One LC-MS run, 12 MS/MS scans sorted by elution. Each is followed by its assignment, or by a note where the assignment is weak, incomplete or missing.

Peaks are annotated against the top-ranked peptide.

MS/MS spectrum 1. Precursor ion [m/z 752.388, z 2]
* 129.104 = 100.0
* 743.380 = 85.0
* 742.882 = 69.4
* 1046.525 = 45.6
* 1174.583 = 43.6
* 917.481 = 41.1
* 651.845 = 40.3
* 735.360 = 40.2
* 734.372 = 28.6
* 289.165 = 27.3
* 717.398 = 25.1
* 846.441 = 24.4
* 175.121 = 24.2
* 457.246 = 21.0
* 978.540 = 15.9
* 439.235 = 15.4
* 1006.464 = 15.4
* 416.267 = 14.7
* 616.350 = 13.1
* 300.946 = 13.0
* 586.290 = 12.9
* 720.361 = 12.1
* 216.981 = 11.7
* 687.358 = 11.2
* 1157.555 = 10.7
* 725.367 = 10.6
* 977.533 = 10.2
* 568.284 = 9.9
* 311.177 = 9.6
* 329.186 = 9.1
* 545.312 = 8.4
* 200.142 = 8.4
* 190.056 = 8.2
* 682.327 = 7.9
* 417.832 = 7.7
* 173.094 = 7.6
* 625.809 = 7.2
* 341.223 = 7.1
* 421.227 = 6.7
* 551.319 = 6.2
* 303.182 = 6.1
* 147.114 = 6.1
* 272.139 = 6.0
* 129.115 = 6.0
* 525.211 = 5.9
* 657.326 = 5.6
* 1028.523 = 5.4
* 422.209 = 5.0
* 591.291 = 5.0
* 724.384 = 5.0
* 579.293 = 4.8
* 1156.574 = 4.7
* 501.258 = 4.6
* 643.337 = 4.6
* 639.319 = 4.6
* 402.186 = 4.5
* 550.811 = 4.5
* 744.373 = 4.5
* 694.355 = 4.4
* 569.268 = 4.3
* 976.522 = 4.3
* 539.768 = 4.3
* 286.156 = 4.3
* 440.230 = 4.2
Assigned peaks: 175.121 = y1; 303.182 = y2; 416.267 = y3; 545.312 = y4; 616.350 = y5; 717.398 = y6; 846.441 = y7; 917.481 = y8; 1046.525 = y9; 1174.583 = y10; 651.845 = y11^2+; 687.358 = y12^2+; 329.186 = b3; 457.246 = b4; 586.290 = b5; 657.326 = b6; 286.156 = y2-17; 1028.523 = y9-18; 1156.574 = y10-18; 1157.555 = y10-17; 643.337 = y11-17^2+; 311.177 = b3-18; 439.235 = b4-18; 568.284 = b5-18; 569.268 = b5-17; 639.319 = b6-18; 173.094 = a2; 742.882 = prec-18^2+; 200.142 = int. AK; 129.115 = imm(R); 743.380 = prec-18^2+ isotope
Likeliest peptide: EAKQEAETAELQR via the M+1 peak (confidence 99%)
PTMs: none | Backbone bonds with an ion: 12 of 12 | Neutral mass: 1502.761 Da (M+1 peak)

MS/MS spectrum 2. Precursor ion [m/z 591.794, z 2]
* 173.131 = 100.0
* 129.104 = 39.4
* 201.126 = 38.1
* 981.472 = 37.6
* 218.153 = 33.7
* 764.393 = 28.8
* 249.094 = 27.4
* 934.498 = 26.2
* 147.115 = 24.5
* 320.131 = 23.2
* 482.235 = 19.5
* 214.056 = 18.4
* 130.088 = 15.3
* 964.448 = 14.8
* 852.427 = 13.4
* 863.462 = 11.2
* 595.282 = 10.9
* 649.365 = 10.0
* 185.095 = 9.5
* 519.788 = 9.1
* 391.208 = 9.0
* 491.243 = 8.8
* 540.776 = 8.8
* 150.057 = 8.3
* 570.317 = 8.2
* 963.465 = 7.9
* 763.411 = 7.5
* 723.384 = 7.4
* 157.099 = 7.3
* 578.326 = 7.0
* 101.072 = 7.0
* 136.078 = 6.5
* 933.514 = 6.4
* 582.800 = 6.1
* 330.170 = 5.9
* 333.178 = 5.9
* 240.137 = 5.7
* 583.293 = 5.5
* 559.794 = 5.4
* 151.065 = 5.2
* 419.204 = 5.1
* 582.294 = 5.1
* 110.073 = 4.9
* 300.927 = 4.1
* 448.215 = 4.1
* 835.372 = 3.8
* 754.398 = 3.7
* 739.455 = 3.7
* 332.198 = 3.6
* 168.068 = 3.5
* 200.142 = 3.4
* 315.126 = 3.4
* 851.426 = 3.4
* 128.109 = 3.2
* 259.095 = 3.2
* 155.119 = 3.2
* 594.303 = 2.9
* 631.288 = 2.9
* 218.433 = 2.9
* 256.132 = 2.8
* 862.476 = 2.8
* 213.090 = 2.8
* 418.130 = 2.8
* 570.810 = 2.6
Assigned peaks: 147.115 = y1; 578.326 = y6; 649.365 = y7; 764.393 = y8; 863.462 = y9; 934.498 = y10; 249.094 = b2; 320.131 = b3; 419.204 = b4; 129.104 = y1-18; 130.088 = y1-17; 185.095 = b2-64; 256.132 = b3-64; 391.208 = a4; 559.794 = prec-64^2+; 582.800 = prec-18^2+; 583.293 = prec-17^2+
Likeliest peptide: TM(ox)AVN(deam)AGSSSLK (confidence 75%)
Neutral mass: 1181.573 Da

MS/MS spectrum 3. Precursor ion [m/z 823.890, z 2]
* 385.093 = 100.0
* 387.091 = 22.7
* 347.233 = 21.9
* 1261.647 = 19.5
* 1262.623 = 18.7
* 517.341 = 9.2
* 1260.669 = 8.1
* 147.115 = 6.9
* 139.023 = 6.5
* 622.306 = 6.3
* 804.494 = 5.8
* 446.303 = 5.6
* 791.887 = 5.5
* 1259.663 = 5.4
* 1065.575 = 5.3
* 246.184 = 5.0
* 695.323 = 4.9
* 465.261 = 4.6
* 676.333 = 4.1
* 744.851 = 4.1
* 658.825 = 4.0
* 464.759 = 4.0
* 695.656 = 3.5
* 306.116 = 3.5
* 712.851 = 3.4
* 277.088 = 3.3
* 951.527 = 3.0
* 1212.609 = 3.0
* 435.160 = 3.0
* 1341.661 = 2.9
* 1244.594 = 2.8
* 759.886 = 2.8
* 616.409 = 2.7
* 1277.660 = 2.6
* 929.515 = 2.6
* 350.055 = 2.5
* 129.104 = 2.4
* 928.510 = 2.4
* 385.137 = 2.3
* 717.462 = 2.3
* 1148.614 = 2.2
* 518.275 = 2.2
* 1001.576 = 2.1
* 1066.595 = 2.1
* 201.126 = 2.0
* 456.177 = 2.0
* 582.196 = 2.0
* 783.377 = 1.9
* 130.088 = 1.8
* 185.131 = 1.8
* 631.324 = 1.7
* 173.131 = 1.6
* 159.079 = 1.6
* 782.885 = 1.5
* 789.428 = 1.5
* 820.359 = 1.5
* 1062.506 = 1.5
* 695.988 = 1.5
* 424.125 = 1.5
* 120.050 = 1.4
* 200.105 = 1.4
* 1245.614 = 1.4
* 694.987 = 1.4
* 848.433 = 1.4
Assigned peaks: 147.115 = y1; 246.184 = y2; 347.233 = y3; 446.303 = y4; 517.341 = y5; 616.409 = y6; 717.462 = y7; 804.494 = y8; 1212.609 = y11; 1341.661 = y12; 744.851 = y13^2+; 159.079 = b2; 306.116 = b3; 435.160 = b4; 129.104 = y1-18; 130.088 = y1-17; 712.851 = y13-64^2+; 791.887 = prec-64^2+
Likeliest peptide: SAM(ox)EMNM(diox)STVAVTVK (confidence 45%); else SAM(ox)EM(diox)NMSTVAVTVK (confidence 35%); else SAMEM(diox)NM(ox)STVAVTVK (confidence 10%)
Same sequence; the site is what is uncertain.
Neutral mass: 1645.765 Da

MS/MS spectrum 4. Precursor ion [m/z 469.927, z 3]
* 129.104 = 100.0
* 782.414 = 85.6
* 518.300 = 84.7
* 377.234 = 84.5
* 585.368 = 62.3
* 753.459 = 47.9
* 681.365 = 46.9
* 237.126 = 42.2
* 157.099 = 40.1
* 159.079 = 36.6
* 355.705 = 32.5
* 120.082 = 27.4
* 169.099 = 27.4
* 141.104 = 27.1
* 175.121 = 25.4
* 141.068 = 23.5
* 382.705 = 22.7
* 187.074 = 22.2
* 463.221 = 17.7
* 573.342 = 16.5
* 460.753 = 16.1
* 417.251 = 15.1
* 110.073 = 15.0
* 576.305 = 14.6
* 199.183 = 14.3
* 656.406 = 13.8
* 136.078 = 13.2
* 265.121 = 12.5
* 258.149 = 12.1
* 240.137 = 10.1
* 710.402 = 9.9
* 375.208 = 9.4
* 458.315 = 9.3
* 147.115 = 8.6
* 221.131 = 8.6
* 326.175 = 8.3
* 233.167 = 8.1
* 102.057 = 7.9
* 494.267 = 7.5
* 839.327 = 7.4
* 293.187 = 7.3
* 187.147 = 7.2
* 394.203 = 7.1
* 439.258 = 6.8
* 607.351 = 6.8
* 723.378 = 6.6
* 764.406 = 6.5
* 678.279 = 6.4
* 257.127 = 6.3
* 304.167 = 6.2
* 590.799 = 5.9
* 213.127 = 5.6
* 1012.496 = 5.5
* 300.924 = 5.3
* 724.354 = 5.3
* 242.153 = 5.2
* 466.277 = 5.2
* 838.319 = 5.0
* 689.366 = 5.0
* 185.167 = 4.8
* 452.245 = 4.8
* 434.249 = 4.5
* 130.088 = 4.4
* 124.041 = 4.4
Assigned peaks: 147.115 = y1; 466.277 = y3; 1012.496 = y9; 590.799 = y11^2+; 129.104 = y1-18; 130.088 = y1-17; 723.378 = b8-18; 199.183 = a2; 102.057 = imm(E); 136.078 = imm(Y)
Likeliest peptide: IIPAGTGMAEYRK via the M+1 peak (confidence 35%)
Neutral mass: 1406.759 Da (M+1 peak)

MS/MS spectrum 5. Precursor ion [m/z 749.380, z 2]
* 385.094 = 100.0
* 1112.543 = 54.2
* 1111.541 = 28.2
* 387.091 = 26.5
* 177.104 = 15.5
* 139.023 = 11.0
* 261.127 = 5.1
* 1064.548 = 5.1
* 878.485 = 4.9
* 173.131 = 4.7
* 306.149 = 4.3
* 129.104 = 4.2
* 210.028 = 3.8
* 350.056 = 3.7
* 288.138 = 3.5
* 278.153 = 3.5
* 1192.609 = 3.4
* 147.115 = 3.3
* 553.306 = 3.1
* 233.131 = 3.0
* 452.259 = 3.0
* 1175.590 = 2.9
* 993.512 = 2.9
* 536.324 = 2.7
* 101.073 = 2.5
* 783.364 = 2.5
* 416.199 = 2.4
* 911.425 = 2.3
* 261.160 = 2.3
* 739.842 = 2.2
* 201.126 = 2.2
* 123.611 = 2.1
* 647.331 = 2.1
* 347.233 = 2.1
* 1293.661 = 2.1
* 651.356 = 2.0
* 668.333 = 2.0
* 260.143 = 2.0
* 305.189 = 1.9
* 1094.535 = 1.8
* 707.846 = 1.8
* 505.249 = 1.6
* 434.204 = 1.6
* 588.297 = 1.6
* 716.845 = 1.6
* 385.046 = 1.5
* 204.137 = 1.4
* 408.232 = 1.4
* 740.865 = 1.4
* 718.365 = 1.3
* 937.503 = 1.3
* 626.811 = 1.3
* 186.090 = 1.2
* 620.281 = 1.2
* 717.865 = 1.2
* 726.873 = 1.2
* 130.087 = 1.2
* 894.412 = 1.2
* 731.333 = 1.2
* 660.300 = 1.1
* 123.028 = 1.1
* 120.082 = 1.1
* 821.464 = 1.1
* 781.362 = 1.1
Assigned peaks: 147.115 = y1; 261.160 = y2; 408.232 = y3; 536.324 = y4; 651.356 = y5; 821.464 = y7; 878.485 = y8; 993.512 = y9; 1064.548 = y10; 1192.609 = y11; 1293.661 = y12; 647.331 = y12^2+; 306.149 = b2; 434.204 = b3; 505.249 = b4; 620.281 = b5; 129.104 = y1-18; 130.087 = y1-17; 1175.590 = y11-17; 588.297 = y11-17^2+; 288.138 = b2-18; 416.199 = b3-18; 177.104 = a1; 278.153 = a2; 740.865 = prec-17^2+; 101.073 = imm(Q); 120.082 = imm(F)
Likeliest peptide: (cam)-FTQADGAVDKFNK (confidence 85%)
PTMs: carbamidomethylation on the N-terminus | Backbone bonds with an ion: 11 of 12 | Neutral mass: 1496.745 Da

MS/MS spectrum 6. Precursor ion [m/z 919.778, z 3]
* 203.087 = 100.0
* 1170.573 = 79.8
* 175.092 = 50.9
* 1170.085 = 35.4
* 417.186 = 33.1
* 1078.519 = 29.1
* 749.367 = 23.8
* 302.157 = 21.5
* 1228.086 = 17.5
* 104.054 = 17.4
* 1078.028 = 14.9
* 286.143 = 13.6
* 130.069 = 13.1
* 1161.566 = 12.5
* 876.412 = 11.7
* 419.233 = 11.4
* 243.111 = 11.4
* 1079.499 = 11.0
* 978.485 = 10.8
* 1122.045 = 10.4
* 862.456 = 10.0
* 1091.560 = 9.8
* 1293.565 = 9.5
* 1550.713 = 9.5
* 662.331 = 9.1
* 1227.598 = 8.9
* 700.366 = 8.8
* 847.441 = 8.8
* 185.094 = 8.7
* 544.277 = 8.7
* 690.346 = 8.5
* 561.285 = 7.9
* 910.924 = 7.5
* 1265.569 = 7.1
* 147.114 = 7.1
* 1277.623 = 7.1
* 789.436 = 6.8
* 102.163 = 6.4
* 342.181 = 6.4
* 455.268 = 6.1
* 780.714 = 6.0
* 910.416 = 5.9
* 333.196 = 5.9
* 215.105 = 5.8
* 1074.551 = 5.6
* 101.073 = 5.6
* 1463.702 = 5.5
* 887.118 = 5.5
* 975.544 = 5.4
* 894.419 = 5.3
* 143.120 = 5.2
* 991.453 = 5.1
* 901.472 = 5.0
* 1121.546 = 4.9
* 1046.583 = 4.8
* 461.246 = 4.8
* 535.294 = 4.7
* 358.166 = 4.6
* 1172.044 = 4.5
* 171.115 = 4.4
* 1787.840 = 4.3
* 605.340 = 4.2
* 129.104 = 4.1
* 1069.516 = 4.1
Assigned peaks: 147.114 = y1; 333.196 = y2; 561.285 = y4; 876.412 = y6; 1293.565 = y10; 1550.713 = y13; 1078.028 = y19^2+; 1121.546 = y20^2+; 203.087 = b2; 302.157 = b3; 417.186 = b4; 129.104 = y1-18; 1069.516 = y19-17^2+; 1161.566 = y21-17^2+; 175.092 = a2; 286.143 = int. AVD; 101.073 = imm(Q); 104.054 = imm(M); 1122.045 = y20^2+ isotope
Likeliest peptide: MAVDPSPATVHVSGISQSDWENNWK via the M+2 peak (confidence 90%)
PTMs: none | Backbone bonds with an ion: 11 of 24 | Neutral mass: 2756.312 Da (M+2 peak)

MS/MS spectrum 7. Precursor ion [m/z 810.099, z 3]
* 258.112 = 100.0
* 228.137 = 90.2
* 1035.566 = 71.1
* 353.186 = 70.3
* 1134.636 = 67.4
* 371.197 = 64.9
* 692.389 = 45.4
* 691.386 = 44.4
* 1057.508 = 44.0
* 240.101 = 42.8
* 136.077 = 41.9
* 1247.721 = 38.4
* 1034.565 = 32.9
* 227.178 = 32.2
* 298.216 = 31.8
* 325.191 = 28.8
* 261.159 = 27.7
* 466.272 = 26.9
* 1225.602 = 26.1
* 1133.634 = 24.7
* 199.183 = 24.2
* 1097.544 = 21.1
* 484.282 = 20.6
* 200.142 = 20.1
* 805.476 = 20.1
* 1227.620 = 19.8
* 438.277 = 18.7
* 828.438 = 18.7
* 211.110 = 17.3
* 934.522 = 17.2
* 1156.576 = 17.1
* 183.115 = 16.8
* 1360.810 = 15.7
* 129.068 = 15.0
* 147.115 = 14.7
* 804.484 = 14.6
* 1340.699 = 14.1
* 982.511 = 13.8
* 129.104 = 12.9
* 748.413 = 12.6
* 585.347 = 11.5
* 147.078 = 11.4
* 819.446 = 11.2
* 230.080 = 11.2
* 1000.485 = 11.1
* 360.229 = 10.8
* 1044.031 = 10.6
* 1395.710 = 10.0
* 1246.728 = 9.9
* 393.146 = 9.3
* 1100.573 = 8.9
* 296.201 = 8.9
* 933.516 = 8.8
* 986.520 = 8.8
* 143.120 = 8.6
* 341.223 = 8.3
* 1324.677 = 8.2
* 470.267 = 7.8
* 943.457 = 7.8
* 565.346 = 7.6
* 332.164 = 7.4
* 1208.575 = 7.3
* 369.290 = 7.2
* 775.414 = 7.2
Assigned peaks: 147.115 = y1; 438.277 = y3; 585.347 = y4; 828.438 = y7; 943.457 = y8; 1000.485 = y9; 1057.508 = y10; 1156.576 = y11; 1227.620 = y12; 1340.699 = y13; 986.520 = y19^2+; 1044.031 = y20^2+; 1100.573 = y21^2+; 228.137 = b2; 341.223 = b3; 129.104 = y1-18; 819.446 = y16-18^2+; 211.110 = b2-17; 200.142 = a2; 230.080 = int. GGN(deam); 298.216 = int. ILA; 136.077 = imm(Y)
Likeliest peptide: LNLDTTNTTILAVGGN(deam)GADFYKK via the M+1 peak (confidence 90%)
PTMs: deamidation on N16 | Backbone bonds with an ion: 13 of 22 | Neutral mass: 2427.275 Da (M+1 peak)

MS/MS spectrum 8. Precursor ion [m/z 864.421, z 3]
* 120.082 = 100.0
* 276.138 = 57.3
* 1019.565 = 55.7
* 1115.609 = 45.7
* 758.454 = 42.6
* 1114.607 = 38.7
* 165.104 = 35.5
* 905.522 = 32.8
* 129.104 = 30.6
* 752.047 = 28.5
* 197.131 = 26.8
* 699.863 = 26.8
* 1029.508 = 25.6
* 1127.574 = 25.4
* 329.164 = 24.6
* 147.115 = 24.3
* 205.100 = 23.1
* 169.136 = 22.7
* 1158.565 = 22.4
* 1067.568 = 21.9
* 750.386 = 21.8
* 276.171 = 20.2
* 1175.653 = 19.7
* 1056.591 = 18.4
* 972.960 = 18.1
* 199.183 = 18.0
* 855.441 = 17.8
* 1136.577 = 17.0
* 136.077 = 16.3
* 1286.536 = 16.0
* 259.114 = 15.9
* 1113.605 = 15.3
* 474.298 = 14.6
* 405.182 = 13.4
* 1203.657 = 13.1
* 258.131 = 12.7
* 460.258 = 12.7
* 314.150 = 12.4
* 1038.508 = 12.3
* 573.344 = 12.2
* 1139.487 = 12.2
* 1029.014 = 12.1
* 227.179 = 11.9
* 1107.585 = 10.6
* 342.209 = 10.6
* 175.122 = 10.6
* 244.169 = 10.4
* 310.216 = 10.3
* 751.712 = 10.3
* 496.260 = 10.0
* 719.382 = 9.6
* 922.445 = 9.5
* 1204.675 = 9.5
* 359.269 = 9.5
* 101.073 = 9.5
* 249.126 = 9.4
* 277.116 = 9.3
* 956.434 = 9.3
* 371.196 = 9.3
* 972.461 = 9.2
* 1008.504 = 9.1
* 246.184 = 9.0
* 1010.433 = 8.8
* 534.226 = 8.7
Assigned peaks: 147.115 = y1; 246.184 = y2; 359.269 = y3; 474.298 = y4; 758.454 = y7; 905.522 = y8; 1019.565 = y9; 1175.653 = y11; 1029.014 = y19^2+; 276.138 = b2; 405.182 = b3; 534.226 = b4; 956.434 = b7; 129.104 = y1-18; 342.209 = y6-18^2+; 259.114 = b2-17; 101.073 = imm(Q); 120.082 = imm(F); 136.077 = imm(Y); 1029.508 = y19^2+ isotope
Likeliest peptide: FQEEMKYN(deam)GESAGVNFGNIDLVK via the M+1 peak (confidence 90%)
PTMs: deamidation on N8 | Backbone bonds with an ion: 12 of 22 | Neutral mass: 2590.241 Da (M+1 peak)

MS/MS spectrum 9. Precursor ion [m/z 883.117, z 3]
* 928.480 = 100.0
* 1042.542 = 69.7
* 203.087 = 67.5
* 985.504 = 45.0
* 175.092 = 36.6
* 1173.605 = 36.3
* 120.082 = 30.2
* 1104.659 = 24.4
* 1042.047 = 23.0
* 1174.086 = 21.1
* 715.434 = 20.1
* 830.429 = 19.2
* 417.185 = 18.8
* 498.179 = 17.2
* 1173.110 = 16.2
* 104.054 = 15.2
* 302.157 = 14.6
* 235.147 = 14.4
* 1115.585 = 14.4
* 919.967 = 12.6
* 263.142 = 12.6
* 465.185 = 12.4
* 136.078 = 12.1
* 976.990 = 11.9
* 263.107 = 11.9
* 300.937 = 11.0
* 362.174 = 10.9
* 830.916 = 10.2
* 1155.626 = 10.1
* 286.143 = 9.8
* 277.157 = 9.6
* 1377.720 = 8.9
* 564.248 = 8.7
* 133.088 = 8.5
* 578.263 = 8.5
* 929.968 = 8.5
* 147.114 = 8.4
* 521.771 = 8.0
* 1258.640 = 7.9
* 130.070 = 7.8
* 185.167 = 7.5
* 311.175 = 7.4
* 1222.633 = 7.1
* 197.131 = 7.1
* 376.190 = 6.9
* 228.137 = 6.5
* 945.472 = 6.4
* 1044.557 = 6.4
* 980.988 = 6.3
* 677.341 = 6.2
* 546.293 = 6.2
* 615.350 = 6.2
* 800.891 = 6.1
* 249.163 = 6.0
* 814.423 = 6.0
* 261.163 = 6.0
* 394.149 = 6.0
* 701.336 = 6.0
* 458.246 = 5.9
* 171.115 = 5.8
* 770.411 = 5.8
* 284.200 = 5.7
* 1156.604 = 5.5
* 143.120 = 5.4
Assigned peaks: 147.114 = y1; 715.434 = y6; 1042.542 = y9; 521.771 = y9^2+; 1155.626 = y10; 928.480 = y16^2+; 985.504 = y17^2+; 1042.047 = y18^2+; 1115.585 = y19^2+; 1222.633 = y21^2+; 203.087 = b2; 302.157 = b3; 417.185 = b4; 677.341 = b6; 919.967 = y16-17^2+; 976.990 = y17-17^2+; 175.092 = a2; 143.120 = int. AV-28; 171.115 = int. AV; 197.131 = int. PV; 228.137 = int. LN; 261.163 = int. FL; 263.107 = int. DF; 286.143 = int. AVD; 311.175 = int. NPV; 362.174 = int. VDF; 376.190 = int. DFL; 458.246 = int. NPVF; 701.336 = int. PVFNNE; 104.054 = imm(M); 120.082 = imm(F)
Likeliest peptide: MAVDFLNPVFNNELPDDQRQGVK via the M+1 peak (confidence 99%)
PTMs: none | Backbone bonds with an ion: 10 of 22 | Neutral mass: 2646.329 Da (M+1 peak)

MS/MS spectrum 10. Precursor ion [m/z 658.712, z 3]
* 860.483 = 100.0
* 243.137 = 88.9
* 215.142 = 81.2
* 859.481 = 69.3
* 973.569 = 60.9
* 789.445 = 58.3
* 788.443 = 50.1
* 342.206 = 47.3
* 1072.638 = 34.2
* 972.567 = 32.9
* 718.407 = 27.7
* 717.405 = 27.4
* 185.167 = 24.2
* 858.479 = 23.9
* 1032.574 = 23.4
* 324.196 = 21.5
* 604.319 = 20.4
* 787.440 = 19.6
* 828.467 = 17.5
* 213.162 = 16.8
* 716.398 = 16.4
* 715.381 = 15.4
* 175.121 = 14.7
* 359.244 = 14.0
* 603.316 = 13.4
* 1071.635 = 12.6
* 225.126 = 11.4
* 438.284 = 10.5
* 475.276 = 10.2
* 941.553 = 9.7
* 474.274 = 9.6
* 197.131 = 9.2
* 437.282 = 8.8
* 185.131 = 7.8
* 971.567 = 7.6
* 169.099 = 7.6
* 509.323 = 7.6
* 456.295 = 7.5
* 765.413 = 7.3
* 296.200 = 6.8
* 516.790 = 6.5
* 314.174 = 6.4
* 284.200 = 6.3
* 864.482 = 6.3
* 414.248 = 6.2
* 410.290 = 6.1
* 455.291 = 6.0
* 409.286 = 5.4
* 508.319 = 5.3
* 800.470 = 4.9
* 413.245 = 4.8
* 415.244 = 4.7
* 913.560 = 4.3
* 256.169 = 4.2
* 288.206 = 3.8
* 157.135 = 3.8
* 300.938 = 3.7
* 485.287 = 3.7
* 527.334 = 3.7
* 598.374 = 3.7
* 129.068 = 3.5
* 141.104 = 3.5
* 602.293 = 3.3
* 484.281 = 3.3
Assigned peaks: 175.121 = y1; 765.413 = y6; 864.482 = y7; 1032.574 = y9; 516.790 = y9^2+; 859.481 = y16^2+; 602.293 = b6; 715.381 = b7; 828.467 = b8; 941.553 = b9; 800.470 = a8; 913.560 = a9
Likeliest peptide: RVSDSGLILPAVSFGLWR via the M+1 peak (confidence 98%)
PTMs: none | Backbone bonds with an ion: 8 of 17 | Neutral mass: 1973.114 Da (M+1 peak)

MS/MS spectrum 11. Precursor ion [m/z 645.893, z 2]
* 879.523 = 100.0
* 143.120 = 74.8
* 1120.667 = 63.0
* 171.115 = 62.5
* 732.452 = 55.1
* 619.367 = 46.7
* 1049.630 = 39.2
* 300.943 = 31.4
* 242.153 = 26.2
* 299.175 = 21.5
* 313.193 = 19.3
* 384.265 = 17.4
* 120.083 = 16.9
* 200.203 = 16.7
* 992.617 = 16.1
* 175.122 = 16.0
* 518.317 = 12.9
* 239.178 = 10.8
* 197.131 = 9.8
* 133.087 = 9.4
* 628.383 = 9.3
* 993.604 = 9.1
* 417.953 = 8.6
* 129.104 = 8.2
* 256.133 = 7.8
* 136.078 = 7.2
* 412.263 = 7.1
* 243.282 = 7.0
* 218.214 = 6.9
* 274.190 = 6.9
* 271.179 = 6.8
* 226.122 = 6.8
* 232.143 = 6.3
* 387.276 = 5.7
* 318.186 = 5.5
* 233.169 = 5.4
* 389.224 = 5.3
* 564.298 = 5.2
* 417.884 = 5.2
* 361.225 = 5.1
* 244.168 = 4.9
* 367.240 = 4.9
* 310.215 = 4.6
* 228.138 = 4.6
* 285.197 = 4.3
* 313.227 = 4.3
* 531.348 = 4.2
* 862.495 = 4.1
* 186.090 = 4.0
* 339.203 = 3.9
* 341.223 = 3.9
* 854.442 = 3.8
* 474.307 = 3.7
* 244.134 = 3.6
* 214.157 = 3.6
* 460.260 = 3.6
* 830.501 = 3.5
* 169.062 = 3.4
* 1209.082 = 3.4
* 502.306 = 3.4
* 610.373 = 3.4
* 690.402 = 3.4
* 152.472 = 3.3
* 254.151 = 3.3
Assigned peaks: 175.122 = y1; 274.190 = y2; 387.276 = y3; 518.317 = y4; 619.367 = y5; 732.452 = y6; 879.523 = y7; 1049.630 = y9; 1120.667 = y10; 610.373 = y11^2+; 171.115 = b2; 242.153 = b3; 299.175 = b4; 412.263 = b5; 862.495 = y7-17; 143.120 = a2; 214.157 = a3; 271.179 = a4; 384.265 = a5; 228.138 = int. VAG; 318.186 = int. GLF; 341.223 = int. VAGL; 389.224 = int. AGLF; 120.083 = imm(F)
Likeliest peptide: AVAGLFLTMIVR (confidence 99%)
PTMs: none | Backbone bonds with an ion: 11 of 11 | Neutral mass: 1289.771 Da | Cleavage: one end was not made by the enzyme

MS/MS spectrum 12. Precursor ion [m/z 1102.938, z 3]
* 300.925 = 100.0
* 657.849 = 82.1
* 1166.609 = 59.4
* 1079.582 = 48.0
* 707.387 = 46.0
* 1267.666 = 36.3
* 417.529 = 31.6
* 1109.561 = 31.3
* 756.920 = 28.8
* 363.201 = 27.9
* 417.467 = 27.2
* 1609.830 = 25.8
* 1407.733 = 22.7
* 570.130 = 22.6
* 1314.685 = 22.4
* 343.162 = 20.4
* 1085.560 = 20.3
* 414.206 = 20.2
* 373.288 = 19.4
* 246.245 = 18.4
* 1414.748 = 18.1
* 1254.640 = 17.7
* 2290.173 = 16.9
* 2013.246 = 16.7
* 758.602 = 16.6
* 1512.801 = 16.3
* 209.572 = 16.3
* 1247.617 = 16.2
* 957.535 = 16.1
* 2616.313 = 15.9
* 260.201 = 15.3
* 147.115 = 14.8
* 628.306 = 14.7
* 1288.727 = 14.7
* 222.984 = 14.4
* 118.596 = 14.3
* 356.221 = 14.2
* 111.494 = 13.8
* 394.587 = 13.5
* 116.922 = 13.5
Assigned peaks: 147.115 = y1; 260.201 = y2; 373.288 = y3; 1079.582 = y9; 1166.609 = y10; 1267.666 = y11; 1609.830 = y14; 356.221 = b3; 957.535 = b9; 1314.685 = b12; 657.849 = b12^2+; 707.387 = b13^2+; 1512.801 = b14; 756.920 = b14^2+; 343.162 = int. IND
Likeliest peptide: ILELSDKASDIEVVAINDLTSPDM(ox)LAYLLK via the M+1 peak (confidence 90%)
PTMs: oxidation on M24 | Backbone bonds with an ion: 12 of 29 | Neutral mass: 3305.792 Da (M+1 peak)

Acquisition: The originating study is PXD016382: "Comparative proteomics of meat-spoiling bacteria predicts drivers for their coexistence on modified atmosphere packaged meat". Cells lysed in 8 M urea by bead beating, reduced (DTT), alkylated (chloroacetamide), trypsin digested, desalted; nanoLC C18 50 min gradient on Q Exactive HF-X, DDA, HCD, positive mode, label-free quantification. Sample details: material: bacterial cells; medium: meat simulation medium; time: exponential growth phase. The peptides result from digestion with trypsin. Instrument: Q Exactive HF-X; fragmentation: HCD.